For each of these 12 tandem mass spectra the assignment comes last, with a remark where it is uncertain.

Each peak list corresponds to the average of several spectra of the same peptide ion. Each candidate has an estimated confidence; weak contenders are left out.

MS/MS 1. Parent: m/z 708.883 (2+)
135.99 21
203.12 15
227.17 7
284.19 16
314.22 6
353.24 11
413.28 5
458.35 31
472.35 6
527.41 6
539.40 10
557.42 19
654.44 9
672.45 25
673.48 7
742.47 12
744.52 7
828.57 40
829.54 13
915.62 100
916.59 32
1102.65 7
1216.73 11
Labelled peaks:
- y4, 458.35
- y5 +V, 557.42
- y8 +GLT, 828.57
- y9 +S, 915.62
- y12 +DSV, 1216.73
- y2-NH3, 227.17
- y5-H2O, 539.40
- b8-NH3, 742.47
- y8 isotope, 829.54
- y9 isotope, 916.59
Best hit: LSDSVSGLTVVDPK (prob. 90%)

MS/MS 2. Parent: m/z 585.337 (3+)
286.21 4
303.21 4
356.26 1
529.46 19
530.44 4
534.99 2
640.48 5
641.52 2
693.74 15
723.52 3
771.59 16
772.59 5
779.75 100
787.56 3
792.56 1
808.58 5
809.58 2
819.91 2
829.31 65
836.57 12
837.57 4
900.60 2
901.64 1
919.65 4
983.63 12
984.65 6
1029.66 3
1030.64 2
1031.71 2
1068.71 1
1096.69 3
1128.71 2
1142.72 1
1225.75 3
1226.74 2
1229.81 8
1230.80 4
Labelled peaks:
- y2 +QR, 303.21
- y4 +II, 529.46
- y6 +LE, 771.59
- y8 +LF, 1031.71
- y10 +PT, 1229.81
- y11++ +R, 693.74
- y13++ +GD, 779.75
- y14++ +V, 829.31
- b7, 723.52
- b8 +L, 836.57
- b9 +F, 983.63
- b10 +L, 1096.69
- b11 +E, 1225.75
- y2-NH3, 286.21
- y5-H2O, 640.48
- y4 isotope, 530.44
- y5-H2O isotope, 641.52
- y6 isotope, 772.59
- b8 isotope, 837.57
- b9 isotope, 984.65
- b11 isotope, 1226.74
- y10 isotope, 1230.80
Best hit: PVGDRPTLFLEIIQR (prob. 99%)

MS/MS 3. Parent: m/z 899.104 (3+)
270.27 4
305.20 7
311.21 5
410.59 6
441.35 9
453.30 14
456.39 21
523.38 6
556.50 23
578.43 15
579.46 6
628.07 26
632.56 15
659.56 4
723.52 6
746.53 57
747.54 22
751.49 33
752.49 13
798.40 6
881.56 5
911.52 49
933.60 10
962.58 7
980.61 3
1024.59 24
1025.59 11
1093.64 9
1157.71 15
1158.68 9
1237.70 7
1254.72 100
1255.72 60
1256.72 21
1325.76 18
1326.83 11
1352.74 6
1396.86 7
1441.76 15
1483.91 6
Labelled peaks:
- y3 +FFK, 441.35
- y4 +H, 578.43
- y6 +PA, 746.53
- y9 +TYF, 1157.71
- y10 +P, 1254.72
- y10++, 628.07
- y11 +A, 1325.76
- y12 +A, 1396.86
- y13 +S, 1483.91
- b5, 523.38
- b7 +DI, 751.49
- b8 +C(+57.02), 911.52
- b8++, 456.39
- b9 +I, 1024.59
- b10++ +S, 556.50
- b14, 1441.76
- y10-NH3, 1237.70
- b3-H2O, 305.20
- b10-H2O, 1093.64
- b13-H2O, 1352.74
- a7, 723.52
- y6 isotope, 747.54
- b7 isotope, 752.49
- b9 isotope, 1025.59
- y9 isotope, 1158.68
- y11 isotope, 1326.83
Best hit: NAHLSDIC(+57.02)ISTSAAPTYFPAHFFK (prob. 99%)

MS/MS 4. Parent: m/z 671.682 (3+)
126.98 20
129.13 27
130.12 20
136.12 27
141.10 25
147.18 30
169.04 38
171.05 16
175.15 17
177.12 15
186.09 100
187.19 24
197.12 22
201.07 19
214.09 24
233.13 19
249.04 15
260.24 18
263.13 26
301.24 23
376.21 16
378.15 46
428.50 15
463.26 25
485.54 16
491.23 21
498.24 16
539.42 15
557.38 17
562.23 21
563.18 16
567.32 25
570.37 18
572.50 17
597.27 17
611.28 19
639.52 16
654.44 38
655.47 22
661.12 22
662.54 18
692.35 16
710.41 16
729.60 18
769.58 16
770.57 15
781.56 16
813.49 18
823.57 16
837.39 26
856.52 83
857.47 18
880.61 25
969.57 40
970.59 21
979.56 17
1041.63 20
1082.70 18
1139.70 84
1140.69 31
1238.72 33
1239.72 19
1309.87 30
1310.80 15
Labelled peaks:
- y1 +K, 147.18
- y2 +L, 260.24
- y5 +HAV, 567.32
- y6 +S, 654.44
- y8 +SD, 856.52
- y9 +I, 969.57
- y9++, 485.54
- y10 +L, 1082.70
- y11 +G, 1139.70
- y12 +V, 1238.72
- y13 +A, 1309.87
- b2 +NV, 214.09
- y1-H2O, 129.13
- b2-NH3, 197.12
- a2, 186.09
- a3, 301.24
- y11++ or b11-H2O++, 570.37
- y15++ or y7, 769.58
- y8 isotope, 857.47
- y9 isotope, 970.59
- y11 isotope, 1140.69
- y12 isotope, 1239.72
- y13 isotope, 1310.80
Best hit: NVDM(+15.99)DIAVGLISDSHAVLK (prob. 99%)

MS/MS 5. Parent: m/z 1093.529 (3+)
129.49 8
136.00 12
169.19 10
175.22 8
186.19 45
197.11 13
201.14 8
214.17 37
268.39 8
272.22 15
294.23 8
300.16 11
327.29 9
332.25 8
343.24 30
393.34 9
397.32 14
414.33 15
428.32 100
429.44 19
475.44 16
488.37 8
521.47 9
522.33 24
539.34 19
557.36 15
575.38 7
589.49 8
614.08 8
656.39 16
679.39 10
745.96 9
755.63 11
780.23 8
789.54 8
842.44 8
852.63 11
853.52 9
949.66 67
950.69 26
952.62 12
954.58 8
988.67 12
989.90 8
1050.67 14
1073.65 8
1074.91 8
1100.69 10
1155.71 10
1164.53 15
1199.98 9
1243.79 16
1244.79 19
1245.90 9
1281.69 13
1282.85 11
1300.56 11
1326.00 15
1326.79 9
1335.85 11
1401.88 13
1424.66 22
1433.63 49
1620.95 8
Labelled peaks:
- y4, 428.32
- y5 +E, 557.36
- y6 +V, 656.39
- y7 +V, 755.63
- y8 +P, 852.63
- y9 +P, 949.66
- y9++, 475.44
- y10 +T, 1050.67
- y27++, 1433.63
- b2 +NV, 214.17
- b3 +E, 343.24
- b4 +A, 414.33
- b10, 952.62
- y5-H2O, 539.34
- b2-NH3, 197.11
- b4-NH3, 397.32
- a2, 186.19
- y21++ or y11, 1164.53
- y4 isotope, 429.44
- y9 isotope, 950.69
Best hit: NVEAPVAATVEDKEDVANM(+15.99)DNTPPVVEPPSK (prob. 90%)

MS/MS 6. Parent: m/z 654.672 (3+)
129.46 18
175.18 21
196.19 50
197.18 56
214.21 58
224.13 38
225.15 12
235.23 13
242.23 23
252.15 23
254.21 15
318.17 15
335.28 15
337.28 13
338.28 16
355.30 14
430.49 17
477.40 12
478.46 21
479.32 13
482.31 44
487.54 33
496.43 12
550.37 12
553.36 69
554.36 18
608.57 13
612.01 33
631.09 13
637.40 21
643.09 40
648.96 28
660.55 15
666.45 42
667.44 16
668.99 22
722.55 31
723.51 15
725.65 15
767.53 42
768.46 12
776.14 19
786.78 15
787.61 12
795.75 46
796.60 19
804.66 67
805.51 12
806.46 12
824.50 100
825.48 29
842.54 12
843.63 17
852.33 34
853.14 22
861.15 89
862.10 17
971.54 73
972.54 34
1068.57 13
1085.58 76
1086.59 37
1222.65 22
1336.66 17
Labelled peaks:
- y1 +R, 175.18
- y2 +C(+57.02), 335.28
- y3 +F, 482.31
- y4 +A, 553.36
- y5 +L, 666.45
- y6 +T, 767.53
- y7 +G, 824.50
- y8 +F, 971.54
- y9 +N, 1085.58
- y10 +H, 1222.65
- y10++, 612.01
- y11 +N, 1336.66
- y11++, 668.99
- y12++ +I, 725.65
- y13++ +T, 776.14
- y14++ +G, 804.66
- y15++ +L, 861.15
- b2 +QL, 242.23
- b3 +L, 355.30
- y2-NH3, 318.17
- y8-H2O++, 477.40
- y9-NH3, 1068.57
- b3-H2O, 337.28
- b3-NH3, 338.28
- b7-H2O, 722.55
- b8-H2O++, 430.49
- b9-H2O++, 487.54
- a2, 214.21
- b9++ or b5-NH3, 496.43
- y4 isotope, 554.36
- y5 isotope, 667.44
- y6 isotope, 768.46
- y7 isotope, 825.48
- y8 isotope, 972.54
- y9 isotope, 1086.59
Best hit: QLLGTINHNFGTLAFC(+57.02)R (prob. 99%)

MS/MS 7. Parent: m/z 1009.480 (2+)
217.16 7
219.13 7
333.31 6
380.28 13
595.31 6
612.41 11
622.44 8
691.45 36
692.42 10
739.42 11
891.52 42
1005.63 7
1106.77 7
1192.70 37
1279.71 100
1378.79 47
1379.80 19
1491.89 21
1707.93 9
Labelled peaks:
- y3 +ASR, 333.31
- y7, 691.45
- y9 +AE, 891.52
- y12 +STI, 1192.70
- y13 +S, 1279.71
- y14 +V, 1378.79
- y15 +L, 1491.89
- y17 +SE, 1707.93
- b6, 739.42
- b3-H2O, 380.28
- b5-H2O, 622.44
- a5, 612.41
- y7 isotope, 692.42
- y14 isotope, 1379.80
Best hit: M(+15.99)YSELVSSTIAEGGPFASR (prob. 90%)

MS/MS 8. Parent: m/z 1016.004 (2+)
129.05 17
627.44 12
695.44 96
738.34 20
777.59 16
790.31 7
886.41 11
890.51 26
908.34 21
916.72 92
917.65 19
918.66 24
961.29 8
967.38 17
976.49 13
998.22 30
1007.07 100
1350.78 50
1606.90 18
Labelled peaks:
- y6, 695.44
- y12, 1350.78
- y14 +QQ, 1606.90
- y16++ +PQ, 916.72
- y7-NH3, 777.59
- y9-NH3, 976.49
- p-H2O++, 1007.07
Best hit: QAPQQQQQTQAVVSGYNR (prob. 60%) or other (prob. 40%)

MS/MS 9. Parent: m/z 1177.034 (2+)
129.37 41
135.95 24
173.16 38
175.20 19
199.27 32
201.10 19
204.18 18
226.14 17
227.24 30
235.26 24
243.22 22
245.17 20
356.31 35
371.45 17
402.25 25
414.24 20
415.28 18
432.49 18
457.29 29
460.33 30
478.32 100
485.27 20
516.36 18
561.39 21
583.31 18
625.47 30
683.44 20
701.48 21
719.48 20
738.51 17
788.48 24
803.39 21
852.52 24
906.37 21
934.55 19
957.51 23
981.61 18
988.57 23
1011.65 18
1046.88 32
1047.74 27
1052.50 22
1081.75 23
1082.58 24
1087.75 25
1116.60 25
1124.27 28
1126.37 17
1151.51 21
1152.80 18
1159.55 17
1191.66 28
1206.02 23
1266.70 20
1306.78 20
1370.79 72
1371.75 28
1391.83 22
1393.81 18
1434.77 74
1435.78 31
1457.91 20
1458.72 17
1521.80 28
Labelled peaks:
- y4, 478.32
- y5 +M(+15.99), 625.47
- y6 +L, 738.51
- y7 +N, 852.52
- y8 +E, 981.61
- y9 +A, 1052.50
- y10 +V, 1151.51
- y11 +D, 1266.70
- y13 +PA, 1434.77
- y14 +S, 1521.80
- b2 +LL, 227.24
- b3 +E, 356.31
- b4 +E, 485.27
- b6 +TD, 701.48
- y4-H2O, 460.33
- b6-H2O, 683.44
- a2, 199.27
- a4, 457.29
- a9, 988.57
- y13 isotope, 1435.78
Best hit: LLEETDMSPADVAENLM(+15.99)PM(+15.99)SK (prob. 99%)

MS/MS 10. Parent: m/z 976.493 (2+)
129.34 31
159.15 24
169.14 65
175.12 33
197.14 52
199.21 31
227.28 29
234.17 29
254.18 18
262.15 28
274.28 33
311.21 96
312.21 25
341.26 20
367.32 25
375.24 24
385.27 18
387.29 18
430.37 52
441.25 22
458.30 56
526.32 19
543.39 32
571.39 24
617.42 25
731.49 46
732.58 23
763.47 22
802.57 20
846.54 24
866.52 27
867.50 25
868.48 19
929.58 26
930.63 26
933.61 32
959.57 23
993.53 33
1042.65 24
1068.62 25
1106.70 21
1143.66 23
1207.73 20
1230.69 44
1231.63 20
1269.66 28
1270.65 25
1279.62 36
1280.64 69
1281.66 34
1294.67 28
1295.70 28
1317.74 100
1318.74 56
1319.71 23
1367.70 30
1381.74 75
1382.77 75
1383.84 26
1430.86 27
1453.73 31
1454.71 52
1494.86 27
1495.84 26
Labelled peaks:
- y1 +R, 175.12
- y3 +VL, 387.29
- y5 +ET, 617.42
- y6 +N, 731.49
- y8 +M(+15.99)D, 993.53
- y10 +TI, 1207.73
- y11 +S, 1294.67
- y12 +S, 1381.74
- y13 +L, 1494.86
- b2 +PV, 197.14
- b3 +N, 311.21
- b4 +F, 458.30
- b5 +L, 571.39
- b9, 959.57
- b4-NH3, 441.25
- b12-H2O, 1317.74
- a2, 169.14
- a5, 543.39
- b8 or y7, 846.54
- y9 or b10, 1106.70
- y6 isotope, 732.58
- y11 isotope, 1295.70
- b12-H2O isotope, 1318.74
- y12 isotope, 1382.77
- y13 isotope, 1495.84
Best hit: PVNFLSSTIM(+15.99)DNETVLR (prob. 99%)

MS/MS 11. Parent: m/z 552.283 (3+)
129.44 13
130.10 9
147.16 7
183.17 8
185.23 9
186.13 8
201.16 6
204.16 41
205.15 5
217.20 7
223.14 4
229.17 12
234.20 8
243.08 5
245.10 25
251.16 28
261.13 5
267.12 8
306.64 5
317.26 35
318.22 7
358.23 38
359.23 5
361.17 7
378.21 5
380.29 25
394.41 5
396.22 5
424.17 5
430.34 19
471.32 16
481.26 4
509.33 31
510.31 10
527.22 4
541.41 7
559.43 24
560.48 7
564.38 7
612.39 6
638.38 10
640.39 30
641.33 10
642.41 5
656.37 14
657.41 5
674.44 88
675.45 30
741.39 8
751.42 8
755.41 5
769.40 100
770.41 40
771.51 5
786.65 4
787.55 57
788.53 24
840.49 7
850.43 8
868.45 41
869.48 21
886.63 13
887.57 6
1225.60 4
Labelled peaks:
- y1 +K, 147.16
- y2 +G, 204.16
- y3 +L, 317.26
- y4 +L, 430.34
- y5 +E, 559.43
- y6 +D, 674.44
- y7 +L, 787.55
- y7++, 394.41
- y8 +V, 886.63
- y11++ +EME, 638.38
- b2 +LH, 251.16
- b3 +E, 380.29
- b4 +E, 509.33
- b5 +M, 640.39
- b6 +E, 769.40
- b7 +V, 868.45
- b10 +LDE, 1225.60
- y1-NH3, 130.10
- y5-H2O, 541.41
- y6-H2O, 656.37
- b2-NH3, 234.20
- b6-H2O, 751.42
- b7-H2O, 850.43
- a2, 223.14
- a5, 612.39
- a6, 741.39
- b4 isotope, 510.31
- y5 isotope, 560.48
- b5 isotope, 641.33
- y6 isotope, 675.45
- b6 isotope, 770.41
- y7 isotope, 788.53
- b7 isotope, 869.48
- y8 isotope, 887.57
Best hit: LHEEMEVLDELLGK (prob. 99%)

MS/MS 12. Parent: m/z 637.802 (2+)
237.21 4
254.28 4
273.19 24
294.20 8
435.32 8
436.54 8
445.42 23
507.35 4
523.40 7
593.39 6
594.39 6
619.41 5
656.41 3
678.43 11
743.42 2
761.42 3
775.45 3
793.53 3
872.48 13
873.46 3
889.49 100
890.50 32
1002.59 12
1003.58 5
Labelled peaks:
- y4, 435.32
- y7 +GDA, 678.43
- y9 +PN, 889.49
- y9++, 445.42
- y10 +L, 1002.59
- b3 +NGT, 273.19
- y8-NH3, 775.45
- y9-NH3, 872.48
- y9-NH3 isotope, 873.46
- y9 isotope, 890.50
- y10 isotope, 1003.58
Best hit: NGTLPNGDASNSK (prob. 90%)

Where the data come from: Taxonomy: Zea mays. Fragmentation = HCD. Fragments were measured at unit resolution, so match them within 0.5 m/z.